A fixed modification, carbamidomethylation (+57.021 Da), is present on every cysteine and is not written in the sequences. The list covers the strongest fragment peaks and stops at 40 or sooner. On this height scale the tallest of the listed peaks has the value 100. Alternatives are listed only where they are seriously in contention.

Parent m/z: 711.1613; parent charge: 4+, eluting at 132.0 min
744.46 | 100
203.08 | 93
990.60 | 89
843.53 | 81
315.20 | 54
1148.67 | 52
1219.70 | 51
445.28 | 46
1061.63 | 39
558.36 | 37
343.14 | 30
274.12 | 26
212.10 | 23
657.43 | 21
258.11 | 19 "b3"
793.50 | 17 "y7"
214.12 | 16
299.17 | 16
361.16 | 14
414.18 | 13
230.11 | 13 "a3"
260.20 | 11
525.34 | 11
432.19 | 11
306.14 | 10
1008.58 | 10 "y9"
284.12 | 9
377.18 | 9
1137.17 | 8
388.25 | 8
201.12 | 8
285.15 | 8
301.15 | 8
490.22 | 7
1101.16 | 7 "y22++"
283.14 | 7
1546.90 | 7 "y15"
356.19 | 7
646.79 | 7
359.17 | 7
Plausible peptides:
- GAEVNVAAGVLSVKGPLGTLSQPIHSLVK (confidence 0.60)
Neutral mass: 2840.616 Da
Likely co-fragmented peptide: AMASAFVSVLGQLK (2+, m/z 711.39): b2 = 203.08 | y2 = 260.20 | b3 = 274.12 | b4 = 361.16 | y3 = 388.25 | y4 = 445.28 | y5 = 558.36 | y6 = 657.43 | y7 = 744.46 | y8 = 843.53 | y9 = 990.60 | y10 = 1061.63 | y11 = 1148.67 | y12 = 1219.70

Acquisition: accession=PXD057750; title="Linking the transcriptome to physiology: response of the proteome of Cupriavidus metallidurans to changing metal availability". Sample: Cupriavidus metallidurans CH34. Sample details: medium: Tris-buffered mineral salt medium with sodium gluconate. The digesting enzyme was trypsin. Mass spectrometer: Orbitrap Exploris 480. Fragmentation method: HCD.